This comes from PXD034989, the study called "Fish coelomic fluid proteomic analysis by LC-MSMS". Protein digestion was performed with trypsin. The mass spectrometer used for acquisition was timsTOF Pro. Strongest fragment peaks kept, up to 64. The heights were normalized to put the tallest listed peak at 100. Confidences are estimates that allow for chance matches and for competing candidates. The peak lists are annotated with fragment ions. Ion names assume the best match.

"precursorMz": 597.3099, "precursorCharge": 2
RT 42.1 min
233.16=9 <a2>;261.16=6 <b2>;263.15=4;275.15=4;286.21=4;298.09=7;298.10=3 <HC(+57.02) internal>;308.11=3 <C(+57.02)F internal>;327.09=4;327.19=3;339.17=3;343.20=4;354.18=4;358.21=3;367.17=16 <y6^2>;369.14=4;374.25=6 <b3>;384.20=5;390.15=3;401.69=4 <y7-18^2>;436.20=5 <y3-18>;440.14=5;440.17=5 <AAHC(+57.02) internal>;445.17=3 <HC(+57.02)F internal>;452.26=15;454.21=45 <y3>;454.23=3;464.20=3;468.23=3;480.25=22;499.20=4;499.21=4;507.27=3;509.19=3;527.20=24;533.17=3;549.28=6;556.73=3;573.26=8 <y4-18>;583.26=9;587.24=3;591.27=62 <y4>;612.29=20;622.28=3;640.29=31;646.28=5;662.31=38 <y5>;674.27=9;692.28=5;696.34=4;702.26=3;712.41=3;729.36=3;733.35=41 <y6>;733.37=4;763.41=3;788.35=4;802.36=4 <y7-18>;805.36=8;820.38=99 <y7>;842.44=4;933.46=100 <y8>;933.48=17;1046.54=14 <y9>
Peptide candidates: {"FILSAAHC(+57.02)FK": 0.99}
Formula: C56H84N14O13S; Calculated monoisotopic mass: 1192.6063 Da; Cleavages seen: 7 of 9; Neutral mass: 1192.605 Da; Residues the ladder does not order: C8-K10